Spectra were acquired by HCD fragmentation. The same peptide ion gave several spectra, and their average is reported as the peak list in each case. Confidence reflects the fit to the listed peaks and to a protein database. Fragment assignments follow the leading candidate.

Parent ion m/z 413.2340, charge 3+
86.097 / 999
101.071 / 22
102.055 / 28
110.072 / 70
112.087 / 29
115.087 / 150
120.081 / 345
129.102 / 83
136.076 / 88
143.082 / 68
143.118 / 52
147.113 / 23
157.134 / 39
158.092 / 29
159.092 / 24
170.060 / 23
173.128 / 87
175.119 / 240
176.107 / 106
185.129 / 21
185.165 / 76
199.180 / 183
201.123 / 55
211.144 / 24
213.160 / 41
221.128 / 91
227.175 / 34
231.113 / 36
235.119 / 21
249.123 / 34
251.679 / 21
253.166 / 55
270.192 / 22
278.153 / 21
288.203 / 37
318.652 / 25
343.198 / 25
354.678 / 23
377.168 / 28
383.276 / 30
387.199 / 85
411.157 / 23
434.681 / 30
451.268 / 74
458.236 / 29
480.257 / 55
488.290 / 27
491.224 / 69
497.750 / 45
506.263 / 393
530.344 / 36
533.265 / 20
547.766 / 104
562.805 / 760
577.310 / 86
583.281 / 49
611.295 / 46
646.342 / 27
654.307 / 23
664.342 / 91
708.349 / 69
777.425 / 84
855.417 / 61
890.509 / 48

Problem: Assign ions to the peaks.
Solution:
86.097: immonium L/I
112.087: immonium R-NH3
120.081: immonium F
136.076: immonium Y
158.092: y1-NH3
175.119: y1
199.180: a2
227.175: b2
270.192: y2-H2O
288.203: y2
354.678: y5++
383.276: b3
451.268: y3
497.750: y7-NH3++
506.263: y7++
530.344: b4
562.805: y8++
611.295: y4
708.349: y5
855.417: y6

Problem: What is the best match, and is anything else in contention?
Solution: IIRFPC(cam)YIR
Estimated confidence: confident, 99%
Close rivals: n/a

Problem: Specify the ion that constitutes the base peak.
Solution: Peak m/z 86.097 -> immonium L/I: the immonium ion of leucine or isoleucine.

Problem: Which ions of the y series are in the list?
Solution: y1, y2, y3, y4, y5, y6, y7 and y8.

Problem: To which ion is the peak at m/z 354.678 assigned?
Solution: The peak at m/z 354.678 is assigned to y5++, which represents the last 5 residues (PCYIR), charge 2+.